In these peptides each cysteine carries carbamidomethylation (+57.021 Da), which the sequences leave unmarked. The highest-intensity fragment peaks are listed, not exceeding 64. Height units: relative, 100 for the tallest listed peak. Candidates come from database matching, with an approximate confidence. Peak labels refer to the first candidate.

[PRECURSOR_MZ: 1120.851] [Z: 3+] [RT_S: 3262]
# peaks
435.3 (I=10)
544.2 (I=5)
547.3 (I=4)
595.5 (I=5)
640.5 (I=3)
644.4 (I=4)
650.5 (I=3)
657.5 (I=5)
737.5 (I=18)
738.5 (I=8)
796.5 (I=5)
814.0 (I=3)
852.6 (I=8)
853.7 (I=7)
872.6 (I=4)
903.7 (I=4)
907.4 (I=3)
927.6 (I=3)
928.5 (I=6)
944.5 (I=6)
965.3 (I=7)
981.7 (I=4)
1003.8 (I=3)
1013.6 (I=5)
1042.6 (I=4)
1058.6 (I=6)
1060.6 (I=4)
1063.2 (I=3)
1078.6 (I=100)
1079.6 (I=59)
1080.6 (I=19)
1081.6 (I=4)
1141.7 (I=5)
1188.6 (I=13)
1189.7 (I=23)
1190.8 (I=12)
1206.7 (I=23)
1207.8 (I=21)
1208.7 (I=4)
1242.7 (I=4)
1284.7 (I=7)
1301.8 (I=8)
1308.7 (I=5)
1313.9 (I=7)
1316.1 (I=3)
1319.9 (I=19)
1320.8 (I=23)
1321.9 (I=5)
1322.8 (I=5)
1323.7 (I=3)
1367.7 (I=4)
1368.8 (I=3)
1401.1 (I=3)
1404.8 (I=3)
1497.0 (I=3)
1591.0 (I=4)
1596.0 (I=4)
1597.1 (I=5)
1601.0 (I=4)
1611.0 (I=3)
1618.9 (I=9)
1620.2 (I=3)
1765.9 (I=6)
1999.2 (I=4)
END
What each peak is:
435.3: y3
650.5: y5
737.5: y6
852.6: y7
981.7: y8
1078.6: y9
1206.7: y10
1319.9: y11
1596.0: y13
944.5: b7
1058.6: b8
1618.9: b14
1765.9: b15
965.3: b16++
1060.6: y9-H2O
1188.6: y10-H2O
1189.7: y10-NH3
657.5: b5-H2O
1284.7: b11-NH3
1301.8: b11 or y11-H2O
738.5: y6 isotope
1079.6: y9 isotope
1207.8: y10 isotope
Possible sequences:
- E(me)CEEIIRNGGETSEM(ox)YLIQPEDSSKPYR 0.30
- ECE(me)EIIRNGGETSEM(ox)YLIQPEDSSKPYR 0.25
- ECEE(me)IIRNGGETSEM(ox)YLIQPEDSSKPYR 0.25
These differ only in where the modification sits.
Neutral mass: 3359.531 Da

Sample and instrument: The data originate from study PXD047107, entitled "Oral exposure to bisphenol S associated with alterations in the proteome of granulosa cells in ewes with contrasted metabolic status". The sample under study is from Ovis aries. The study examines how chronic oral bisphenol S exposure (0 or 50 µg/kg/day) affects the granulosa cell proteome of ewes on restricted or well-fed diets, in a 2x2 design with 4 pooled biological replicates per group. Conditions of this sample: strain: Ile-de-France; material: granulosa cells from preovulatory follicles; fraction: gel band 2. The proteins had been digested by trypsin. Which instrument? LTQ Orbitrap Velos. Expect fragment mass errors of up to 0.5 m/z.